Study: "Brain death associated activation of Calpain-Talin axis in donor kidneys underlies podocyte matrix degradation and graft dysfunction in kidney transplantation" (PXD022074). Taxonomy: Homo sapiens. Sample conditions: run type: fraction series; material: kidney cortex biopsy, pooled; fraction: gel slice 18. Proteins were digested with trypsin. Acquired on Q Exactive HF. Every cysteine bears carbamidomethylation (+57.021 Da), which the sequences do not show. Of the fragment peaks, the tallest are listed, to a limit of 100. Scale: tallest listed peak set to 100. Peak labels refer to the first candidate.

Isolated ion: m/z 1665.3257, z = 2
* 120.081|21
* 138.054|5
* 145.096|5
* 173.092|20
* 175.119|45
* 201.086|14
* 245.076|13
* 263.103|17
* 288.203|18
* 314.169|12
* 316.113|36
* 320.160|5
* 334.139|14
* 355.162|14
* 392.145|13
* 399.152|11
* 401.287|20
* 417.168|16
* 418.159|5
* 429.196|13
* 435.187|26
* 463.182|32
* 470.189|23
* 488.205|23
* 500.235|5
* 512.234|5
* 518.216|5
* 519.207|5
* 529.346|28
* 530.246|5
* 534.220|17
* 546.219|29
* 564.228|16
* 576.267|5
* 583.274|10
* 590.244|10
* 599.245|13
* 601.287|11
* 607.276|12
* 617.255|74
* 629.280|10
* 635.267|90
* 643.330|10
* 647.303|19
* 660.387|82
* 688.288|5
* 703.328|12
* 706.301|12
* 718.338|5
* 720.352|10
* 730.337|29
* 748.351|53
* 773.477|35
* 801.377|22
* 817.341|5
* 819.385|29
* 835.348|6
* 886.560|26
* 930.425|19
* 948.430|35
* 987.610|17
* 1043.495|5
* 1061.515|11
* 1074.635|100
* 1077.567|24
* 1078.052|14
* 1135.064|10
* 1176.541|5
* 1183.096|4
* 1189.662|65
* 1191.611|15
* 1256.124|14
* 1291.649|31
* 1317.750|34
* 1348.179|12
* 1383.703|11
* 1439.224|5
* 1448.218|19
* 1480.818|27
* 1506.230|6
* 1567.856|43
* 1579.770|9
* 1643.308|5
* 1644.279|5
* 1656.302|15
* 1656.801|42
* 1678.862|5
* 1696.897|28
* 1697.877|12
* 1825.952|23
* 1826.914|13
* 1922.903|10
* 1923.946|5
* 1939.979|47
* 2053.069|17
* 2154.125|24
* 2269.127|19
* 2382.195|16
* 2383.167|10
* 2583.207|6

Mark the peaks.
y1 +R 175.12
y2 +L 288.20
y3 +L 401.29
y4 +Q 529.35
y5 +M 660.39
y6 +I 773.48
y7 +L 886.56
y8 +T 987.61
y9 +S 1074.64
y10 +D 1189.66
y11 +K 1317.75
y12 +Y 1480.82
y13 +S 1567.86
y14 +E 1696.90
y15 +E 1825.95
y16 +N 1939.98
y17 +L 2053.07
y18 +T 2154.13
y18++ 1077.57
y19 +D 2269.13
y19++ 1135.06
y20 +L 2382.20
y20++ 1191.61
y21++ +E 1256.12
y22++ +A 1291.65
y23++ +I 1348.18
y24++ +A 1383.70
y25++ +E 1448.22
b2 +TA 173.09
b3 +F 320.16
b4 +D 435.19
b5 +E 564.23
b6 +A 635.27
b7 +I 748.35
b8 +A 819.39
b9 +E 948.43
b10 +L 1061.52
b11 +D 1176.54
y14-H2O 1678.86
y20-NH3++ 1183.10
y25-H2O++ 1439.22
b5-H2O 546.22
b6-H2O 617.26
b7-H2O 730.34
b8-H2O 801.38
b9-H2O 930.43
b10-H2O 1043.50
a2 145.10
a6 607.28
a7 720.35
p-H2O++ 1656.30
p-NH3++ 1656.80
internal EA 201.09
internal DE 245.08
internal FD 263.10
internal EAI 314.17
internal DEA 316.11
internal AFD 334.14
internal FDE 392.15
internal DEAI 429.20
internal AFDE 463.18
immonium F 120.08

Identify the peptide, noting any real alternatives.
{"TAFDEAIAELDTLNEESYKDSTLIMQLLR": "high, 99%"}

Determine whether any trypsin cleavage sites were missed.
1: after K19.

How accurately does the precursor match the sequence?
A theoretical m/z of 1665.3265 puts the error at -0.5 ppm.

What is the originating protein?
14-3-3 protein beta/alpha (YWHAB, P31946), residues 196 to 224.

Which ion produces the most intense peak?
m/z 1074.635 represents y9, namely the last 9 residues (STLIMQLLR), charge 1+.